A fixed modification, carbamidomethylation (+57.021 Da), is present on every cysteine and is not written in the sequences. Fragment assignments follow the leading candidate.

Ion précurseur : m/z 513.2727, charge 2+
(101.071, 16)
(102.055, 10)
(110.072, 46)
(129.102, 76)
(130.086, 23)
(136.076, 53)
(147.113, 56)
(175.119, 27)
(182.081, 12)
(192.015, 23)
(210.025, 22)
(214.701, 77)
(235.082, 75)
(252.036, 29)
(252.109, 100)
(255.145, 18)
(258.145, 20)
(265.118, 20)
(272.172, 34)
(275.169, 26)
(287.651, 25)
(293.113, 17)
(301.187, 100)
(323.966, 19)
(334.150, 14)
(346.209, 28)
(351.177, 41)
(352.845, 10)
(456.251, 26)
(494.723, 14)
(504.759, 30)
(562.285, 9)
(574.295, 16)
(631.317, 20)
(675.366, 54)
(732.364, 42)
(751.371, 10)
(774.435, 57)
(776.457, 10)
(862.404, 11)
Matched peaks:
ion	m/z
immonium Q	101.071
immonium H	110.072
y1-H2O	129.102
y1-NH3	130.086
y1	147.113
b2-NH3	235.082
b2	252.109
y2-NH3	258.145
y2	275.169
b3-NH3	334.150
y3	346.209
b3	351.177
y8^2+	456.251
precursor-NH3^2+	504.759
y5	562.285
y6	675.366
b7	751.371
y7	774.435
b8-NH3	862.404
Leading candidate: NHVLTDAQK
Confidence in the match: 0.99
PTMs: none | Elemental formula: C43H72N14O15 | Theoretical neutral mass: 1024.5302 Da | Mass error: +0.7 ppm | Bond coverage: 7 of 8 | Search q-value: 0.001 | Protein's organism: Homo sapiens | Measured neutral mass: 1024.531 Da

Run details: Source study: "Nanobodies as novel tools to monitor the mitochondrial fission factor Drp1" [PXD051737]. Species: Homo sapiens. The digesting enzyme was trypsin. Spectra from Q Exactive HF. Fragment m/z values are singly charged equivalents where a charge could be assigned, and as recorded otherwise.